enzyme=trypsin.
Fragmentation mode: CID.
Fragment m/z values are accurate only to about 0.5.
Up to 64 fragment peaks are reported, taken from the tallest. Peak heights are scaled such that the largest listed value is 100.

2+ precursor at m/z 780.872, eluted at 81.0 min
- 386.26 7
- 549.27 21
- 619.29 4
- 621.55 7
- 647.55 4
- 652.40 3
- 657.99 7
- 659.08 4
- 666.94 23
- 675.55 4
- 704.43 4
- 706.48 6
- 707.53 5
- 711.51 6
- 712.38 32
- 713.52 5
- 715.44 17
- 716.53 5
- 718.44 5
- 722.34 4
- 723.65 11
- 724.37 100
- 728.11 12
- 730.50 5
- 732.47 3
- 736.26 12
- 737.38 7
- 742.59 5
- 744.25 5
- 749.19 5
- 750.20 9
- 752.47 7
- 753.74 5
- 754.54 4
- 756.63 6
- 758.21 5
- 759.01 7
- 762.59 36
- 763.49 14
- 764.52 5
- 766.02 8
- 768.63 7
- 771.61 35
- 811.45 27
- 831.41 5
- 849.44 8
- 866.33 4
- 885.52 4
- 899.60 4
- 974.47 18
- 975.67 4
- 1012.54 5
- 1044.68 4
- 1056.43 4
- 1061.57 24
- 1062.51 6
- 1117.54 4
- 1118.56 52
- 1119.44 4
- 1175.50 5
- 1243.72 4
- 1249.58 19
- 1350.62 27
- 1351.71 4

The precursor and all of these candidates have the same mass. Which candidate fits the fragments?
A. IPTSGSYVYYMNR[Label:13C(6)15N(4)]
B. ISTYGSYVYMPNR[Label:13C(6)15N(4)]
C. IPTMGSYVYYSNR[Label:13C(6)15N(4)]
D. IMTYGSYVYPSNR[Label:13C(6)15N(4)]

The answer is C. Ion types: b and y; matched: 6 for A, 1 for B, 15 for C and 4 for D.

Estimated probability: 0.99
Fragment assignments: y3 = 386.26 | y4 = 549.27 | y11-H2O²⁺ = 666.94 | y5 = 712.38 | y5+i = 713.52 | y12-H2O²⁺ = 715.44 | a7 = 722.34 | y12²⁺ = 724.37 | prec-H2O²⁺ = 771.61 | y6 = 811.45 | b8-H2O = 831.41 | b8 = 849.44 | y7 = 974.47 | y7+i = 975.67 | b9 = 1012.54 | y8 = 1061.57 | y8+i = 1062.51 | y9 = 1118.56 | y9+i = 1119.44 | b10 = 1175.50 | y10 = 1249.58 | y11 = 1350.62 | y11+i = 1351.71